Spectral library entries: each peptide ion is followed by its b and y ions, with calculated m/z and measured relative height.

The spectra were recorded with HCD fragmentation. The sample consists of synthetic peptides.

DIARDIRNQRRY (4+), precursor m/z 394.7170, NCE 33
<peaks>
182.081 (1) <y(1)>
229.118 (3) <b(2)>
311.675 (1) <y(4)^2>
335.862 (100) <y(7)^3>
338.182 (2) <y(2)>
368.696 (4) <y(5)^2>
426.238 (1) <y(9)^3>
449.917 (1) <y(10)^3>
456.257 (17) <b(4)>
571.283 (37) <b(5)>
</peaks>

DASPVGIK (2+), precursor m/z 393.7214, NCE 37
<peaks>
147.113 (85) <y(1)>
187.071 (85) <b(2)>
257.173 (35) <y(5)^2>
260.197 (22) <y(2)>
274.103 (4) <b(3)>
317.218 (100) <y(3)>
416.287 (30) <y(4)>
513.340 (57) <y(5)>
600.372 (39) <y(6)>
671.409 (13) <y(7)>
</peaks>

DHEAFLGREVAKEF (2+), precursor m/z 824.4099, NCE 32
<peaks>
166.086 (5) <y(1)>
253.093 (100) <b(2)>
382.136 (57) <b(3)>
423.224 (13) <y(3)>
453.173 (31) <b(4)>
494.261 (8) <y(4)>
528.249 (8) <b(9)^2>
577.783 (11) <b(10)^2>
600.241 (18) <b(5)>
613.302 (14) <b(11)^2>
677.349 (22) <b(12)^2>
698.367 (3) <y(12)^2>
713.325 (6) <b(6)>
741.870 (39) <b(13)^2>
766.896 (19) <y(13)^2>
878.473 (2) <y(7)>
926.448 (3) <b(8)>
935.495 (24) <y(8)>
1048.579 (19) <y(9)>
1055.490 (7) <b(9)>
1154.559 (10) <b(10)>
1195.647 (21) <y(10)>
1225.596 (17) <b(11)>
1266.684 (25) <y(11)>
1353.691 (4) <b(12)>
1395.727 (16) <y(12)>
</peaks>

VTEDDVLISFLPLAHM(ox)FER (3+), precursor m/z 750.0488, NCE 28
<peaks>
175.119 (8) <y(1)>
201.123 (52) <b(2)>
445.193 (7) <b(4)>
451.230 (3) <y(3)>
508.753 (52) <y(8)^2>
560.220 (26) <b(5)>
565.295 (16) <y(9)^2>
598.265 (5) <y(4)>
638.829 (11) <y(10)^2>
659.288 (13) <b(6)>
682.345 (69) <y(11)^2>
735.324 (14) <y(5)>
738.887 (71) <y(12)^2>
772.372 (13) <b(7)>
795.429 (82) <y(13)^2>
806.361 (11) <y(6)>
844.963 (20) <y(14)^2>
885.456 (4) <b(8)>
902.477 (16) <y(15)^2>
919.445 (8) <y(7)>
959.990 (39) <y(16)^2>
972.488 (2) <b(9)>
1016.498 (100) <y(8)>
1024.511 (59) <y(17)^2>
1075.035 (27) <y(18)^2>
1129.582 (12) <y(9)>
1276.651 (6) <y(10)>
1363.683 (17) <y(11)>
</peaks>

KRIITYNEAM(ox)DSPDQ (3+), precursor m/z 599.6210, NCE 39
<peaks>
147.076 (100) <y(1)>
262.103 (40) <y(2)>
285.203 (11) <b(2)>
359.156 (43) <y(3)>
388.245 (2) <b(6)^2>
398.287 (5) <b(3)>
445.266 (6) <b(7)^2>
446.188 (3) <y(4)>
509.788 (19) <b(8)^2>
511.371 (20) <b(4)>
545.306 (19) <b(9)^2>
612.419 (10) <b(5)>
618.824 (3) <b(10)^2>
676.337 (5) <b(11)^2>
775.482 (13) <b(6)>
889.525 (18) <b(7)>
1018.568 (24) <b(8)>
1089.605 (13) <b(9)>
</peaks>

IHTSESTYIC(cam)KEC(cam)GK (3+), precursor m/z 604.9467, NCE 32
<peaks>
147.113 (6) <y(1)>
204.134 (13) <y(2)>
251.150 (100) <b(2)>
311.155 (2) <y(5)^2>
352.198 (13) <b(3)>
364.165 (28) <y(3)>
391.170 (20) <y(6)^2>
447.712 (14) <y(7)^2>
493.208 (27) <y(4)>
529.244 (10) <y(8)^2>
568.273 (8) <b(5)>
579.768 (6) <y(9)^2>
596.769 (1) <b(10)^2>
621.302 (33) <y(5)>
623.284 (15) <y(10)^2>
655.305 (3) <b(6)>
687.805 (10) <y(11)^2>
731.321 (25) <y(12)^2>
756.352 (13) <b(7)>
781.333 (96) <y(6)>
781.845 (76) <y(13)^2>
850.374 (8) <y(14)^2>
894.417 (45) <y(7)>
919.416 (14) <b(8)>
1032.500 (4) <b(9)>
1057.480 (18) <y(8)>
1158.528 (9) <y(9)>
1192.530 (1) <b(10)>
1245.560 (9) <y(10)>
1374.603 (2) <y(11)>
</peaks>

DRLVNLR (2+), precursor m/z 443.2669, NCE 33
<peaks>
175.119 (78) <y(1)>
272.135 (8) <b(2)>
288.203 (10) <y(2)>
385.219 (10) <b(3)>
385.753 (100) <y(6)^2>
402.246 (12) <y(3)>
484.288 (7) <b(4)>
501.314 (35) <y(4)>
598.331 (32) <b(5)>
614.398 (35) <y(5)>
</peaks>

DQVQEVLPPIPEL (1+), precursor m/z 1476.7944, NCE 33
<peaks>
244.093 (6) <b(2)>
343.161 (5) <b(3)>
358.197 (13) <y(3)>
471.220 (3) <b(4)>
600.262 (12) <b(5)>
665.387 (100) <y(6)>
699.331 (9) <b(6)>
778.471 (2) <y(7)>
812.415 (3) <b(7)>
1006.520 (1) <b(9)>
</peaks>

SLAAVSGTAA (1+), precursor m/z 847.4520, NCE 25
<peaks>
161.092 (2) <y(2)>
201.123 (3) <b(2)>
262.140 (2) <y(3)>
272.160 (21) <b(3)>
319.161 (3) <y(4)>
343.198 (100) <b(4)>
406.193 (37) <y(5)>
442.266 (93) <b(5)>
505.262 (34) <y(6)>
529.298 (51) <b(6)>
576.299 (19) <y(7)>
586.320 (21) <b(7)>
647.336 (12) <y(8)>
687.367 (66) <b(8)>
758.404 (52) <b(9)>
</peaks>

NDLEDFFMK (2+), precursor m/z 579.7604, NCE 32
<peaks>
147.113 (33) <y(1)>
230.077 (88) <b(2)>
278.153 (39) <y(2)>
343.161 (31) <b(3)>
344.162 (4) <y(5)^2>
425.222 (30) <y(3)>
572.290 (38) <y(4)>
687.317 (49) <y(5)>
816.360 (100) <y(6)>
929.444 (64) <y(7)>
1044.471 (17) <y(8)>
</peaks>

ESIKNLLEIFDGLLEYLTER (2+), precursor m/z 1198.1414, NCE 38
<peaks>
175.119 (26) <y(1)>
217.082 (14) <b(2)>
304.162 (6) <y(2)>
330.166 (4) <b(3)>
405.209 (13) <y(3)>
458.261 (5) <b(4)>
518.293 (14) <y(4)>
572.304 (22) <b(5)>
681.357 (32) <y(5)>
685.388 (10) <b(6)>
798.472 (3) <b(7)>
810.399 (12) <y(6)>
923.483 (13) <y(7)>
927.515 (3) <b(8)>
1036.567 (5) <y(8)>
1093.589 (100) <y(9)>
1208.616 (22) <y(10)>
1355.684 (40) <y(11)>
1468.768 (24) <y(12)>
1597.811 (22) <y(13)>
1710.895 (12) <y(14)>
1823.979 (4) <y(15)>
</peaks>

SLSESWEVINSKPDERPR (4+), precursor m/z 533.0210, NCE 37
<peaks>
175.119 (10) <y(1)>
201.123 (61) <b(2)>
214.640 (6) <y(3)^2>
272.172 (23) <y(2)>
279.161 (67) <y(4)^2>
288.155 (5) <b(3)>
366.860 (2) <y(9)^3>
385.201 (16) <y(6)^2>
404.555 (2) <y(10)^3>
417.198 (1) <b(4)>
428.273 (12) <y(3)>
437.577 (2) <y(11)^3>
449.249 (10) <y(7)^2>
492.765 (21) <y(8)^2>
504.230 (1) <b(5)>
542.618 (1) <y(13)^3>
549.786 (68) <y(9)^2>
557.315 (52) <y(4)>
571.629 (2) <y(14)^3>
606.328 (84) <y(10)^2>
655.862 (82) <y(11)^2>
720.384 (100) <y(12)^2>
769.395 (34) <y(6)>
813.423 (29) <y(13)^2>
856.939 (55) <y(14)^2>
897.490 (3) <y(7)>
921.461 (2) <y(15)^2>
984.522 (4) <y(8)>
1098.565 (4) <y(9)>
1211.649 (2) <y(10)>
</peaks>